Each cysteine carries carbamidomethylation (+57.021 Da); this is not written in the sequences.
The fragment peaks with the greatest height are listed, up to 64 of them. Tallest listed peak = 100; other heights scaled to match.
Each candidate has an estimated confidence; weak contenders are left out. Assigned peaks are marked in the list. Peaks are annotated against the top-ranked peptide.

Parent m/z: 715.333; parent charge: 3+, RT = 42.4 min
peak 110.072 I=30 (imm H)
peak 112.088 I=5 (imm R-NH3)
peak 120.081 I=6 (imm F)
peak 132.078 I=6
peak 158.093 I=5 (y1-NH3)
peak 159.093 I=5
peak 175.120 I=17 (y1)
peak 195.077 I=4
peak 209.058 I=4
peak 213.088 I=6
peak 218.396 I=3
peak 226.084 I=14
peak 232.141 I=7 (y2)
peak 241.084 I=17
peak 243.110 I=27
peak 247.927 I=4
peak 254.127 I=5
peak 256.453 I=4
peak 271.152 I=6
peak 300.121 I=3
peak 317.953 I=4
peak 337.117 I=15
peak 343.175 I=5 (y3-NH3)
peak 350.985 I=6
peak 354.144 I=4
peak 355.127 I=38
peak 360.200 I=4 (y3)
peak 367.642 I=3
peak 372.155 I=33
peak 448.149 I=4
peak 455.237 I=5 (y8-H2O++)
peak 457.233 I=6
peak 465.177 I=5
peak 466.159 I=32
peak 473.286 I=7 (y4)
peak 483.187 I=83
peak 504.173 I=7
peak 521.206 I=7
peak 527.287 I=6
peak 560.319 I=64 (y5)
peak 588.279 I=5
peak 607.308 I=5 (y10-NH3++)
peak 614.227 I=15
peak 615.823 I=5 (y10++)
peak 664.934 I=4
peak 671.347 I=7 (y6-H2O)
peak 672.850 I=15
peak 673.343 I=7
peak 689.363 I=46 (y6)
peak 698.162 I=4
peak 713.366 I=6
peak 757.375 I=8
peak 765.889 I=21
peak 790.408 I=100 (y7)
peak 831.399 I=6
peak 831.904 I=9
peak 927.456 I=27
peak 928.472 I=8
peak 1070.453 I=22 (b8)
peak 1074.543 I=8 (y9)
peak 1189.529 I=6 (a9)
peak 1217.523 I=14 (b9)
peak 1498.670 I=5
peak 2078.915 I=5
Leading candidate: [Acetyl]-DFSETYERFHTESLQGR
Probability correct: 0.99
Mods: acetylation on the N-terminus | Chemical formula: C93H134N26O33 | Backbone bonds with an ion: 10 of 16 | From protein: Protein HEXIM2 (HEXIM2, Q96MH2) | Residues: 192-208 | Species: Homo sapiens | Precursor neutral mass: 2142.977 Da

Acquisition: Organism: Homo sapiens. Proteins were proteolysed with trypsin. Precursors were fragmented using HCD.